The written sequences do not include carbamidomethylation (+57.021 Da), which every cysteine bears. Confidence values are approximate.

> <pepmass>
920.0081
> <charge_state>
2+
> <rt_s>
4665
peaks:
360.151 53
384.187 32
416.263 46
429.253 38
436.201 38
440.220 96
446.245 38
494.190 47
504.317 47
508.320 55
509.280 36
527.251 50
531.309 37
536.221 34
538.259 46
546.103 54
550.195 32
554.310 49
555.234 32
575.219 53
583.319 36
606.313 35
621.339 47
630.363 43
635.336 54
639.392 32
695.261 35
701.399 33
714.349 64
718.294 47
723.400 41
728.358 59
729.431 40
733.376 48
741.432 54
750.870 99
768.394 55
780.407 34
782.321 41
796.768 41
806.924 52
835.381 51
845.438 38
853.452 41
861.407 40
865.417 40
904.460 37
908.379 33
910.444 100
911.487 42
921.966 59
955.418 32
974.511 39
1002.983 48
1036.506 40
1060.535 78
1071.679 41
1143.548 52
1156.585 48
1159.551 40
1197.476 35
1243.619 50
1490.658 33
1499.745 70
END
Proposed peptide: LLIYYINTLQSGTPSR [0.90]
Precursor error: +4.3 ppm; Residues the ladder does not order: Y4-I6, N7-T8, L9-R16
Fragment annotation: {"y7-H2O": 714.349, "y14²⁺": 806.924, "y8": 845.438, "prec-NH3²⁺": 911.487, "y10": 1060.535, "y11-NH3": 1156.585, "y13": 1499.745}

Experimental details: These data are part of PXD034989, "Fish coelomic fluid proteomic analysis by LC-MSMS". The protease here was trypsin. Measurements were performed with timsTOF Pro as the instrument.